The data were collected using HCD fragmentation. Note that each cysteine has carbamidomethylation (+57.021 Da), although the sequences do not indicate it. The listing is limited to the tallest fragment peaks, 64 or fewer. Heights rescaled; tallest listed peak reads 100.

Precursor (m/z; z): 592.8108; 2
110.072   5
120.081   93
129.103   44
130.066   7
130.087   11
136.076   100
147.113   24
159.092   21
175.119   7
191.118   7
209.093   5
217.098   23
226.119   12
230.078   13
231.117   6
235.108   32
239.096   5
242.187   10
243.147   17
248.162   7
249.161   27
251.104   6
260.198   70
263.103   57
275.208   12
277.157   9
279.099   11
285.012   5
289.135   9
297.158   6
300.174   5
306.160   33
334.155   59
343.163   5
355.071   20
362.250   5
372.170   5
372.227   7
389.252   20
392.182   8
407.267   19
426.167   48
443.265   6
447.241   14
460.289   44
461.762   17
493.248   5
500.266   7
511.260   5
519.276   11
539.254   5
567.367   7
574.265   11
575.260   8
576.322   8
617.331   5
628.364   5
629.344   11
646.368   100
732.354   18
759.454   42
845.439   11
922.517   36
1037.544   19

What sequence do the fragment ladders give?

Neutral precursor mass: 1183.607 Da, from m/z 592.8108 at charge 2+.

Stepping through the y ions from the C-terminus, beginning from water plus a proton (19.018):
y1 147.113: +128.095 = K
y2 275.208: +128.095 = K
y3 389.252: +114.044 = N
y4 460.289: +71.037 = A
y5 646.368: +186.079 = W
y6 759.454: +113.086 = L/I
y7 922.517: +163.063 = Y
y8 1037.544: +115.027 = D
Last y ion to MH+: 147.07 = F

b series, N-terminal residue first, counted from a proton (1.007):
b2 263.103: +262.096 = a gap, perhaps D + F, or M + M
b3 426.167: +163.064 = Y
b4 539.254: +113.087 = L/I

Sequence matched: FDYLWANKK (theoretical mass 1183.603 Da). These steps cannot tell L from I.

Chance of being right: 99%
Interpreted peaks: immonium F 120.081 | y1-H2O 129.103 | y1-NH3 130.087 | immonium Y 136.076 | y1 147.113 | immonium W 159.092 | a2 235.108 | int. NK 243.147 | int. YL-CO 249.161 | int. DY-CO 251.104 | b2 263.103 | y2 275.208 | int. YL 277.157 | int. DY 279.099 | int. LW 300.174 | int. WAN 372.170 | y3-NH3 372.227 | y3 389.252 | int. DYL 392.182 | b3 426.167 | y4-NH3 443.265 | y4 460.289 | y7++ 461.762 | int. WANK 500.266 | y8++ 519.276 | b4 539.254 | y5-NH3 629.344 | y5 646.368 | y6 759.454 | y7 922.517 | y8 1037.544